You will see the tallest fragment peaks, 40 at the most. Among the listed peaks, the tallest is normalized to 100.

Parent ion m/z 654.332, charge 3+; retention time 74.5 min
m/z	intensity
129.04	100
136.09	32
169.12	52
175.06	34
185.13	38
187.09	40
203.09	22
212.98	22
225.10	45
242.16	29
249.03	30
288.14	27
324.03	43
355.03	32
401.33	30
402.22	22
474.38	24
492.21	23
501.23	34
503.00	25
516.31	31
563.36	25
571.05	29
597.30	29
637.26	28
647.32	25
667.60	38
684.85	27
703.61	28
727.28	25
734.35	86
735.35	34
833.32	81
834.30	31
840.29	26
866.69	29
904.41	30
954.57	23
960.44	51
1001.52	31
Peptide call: SHVSVSFTDPAVSMDLLR (confidence 99%)
PTMs: none
Elemental formula: C85H137N23O28S
Theoretical neutral mass: 1959.9724 Da
Backbone bonds with an ion: 11 of 17
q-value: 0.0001
Order not fixed by the main ion series: S1-H2, V3-S6, F7-D9
Assignments: 175.06 = y1 | 288.14 = y2 | 401.33 = y3 | 516.31 = y4 | 647.32 = y5 | 734.35 = y6 | 833.32 = y7 | 904.41 = y8 | 1001.52 = y9 | 501.23 = y9^2+ | 225.10 = b2 | 597.30 = b6 | 960.44 = b9 | 727.28 = b7-17 | 324.03 = b3 or y5^2+ | 492.21 = b5-18 or y9-18^2+ | 735.35 = y6 isotope | 834.30 = y7 isotope

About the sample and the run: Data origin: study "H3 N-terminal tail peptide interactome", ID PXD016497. Origin (species): Xenopus laevis. The sample: material: egg extract; extract: biotinylated H3.3 N-terminal tail peptide pull-down, streptavidin beads. For digestion, trypsin was used. Spectra from Orbitrap Fusion, fragmentation method HCD. Fragment masses are of low resolution, good to about 0.5 m/z.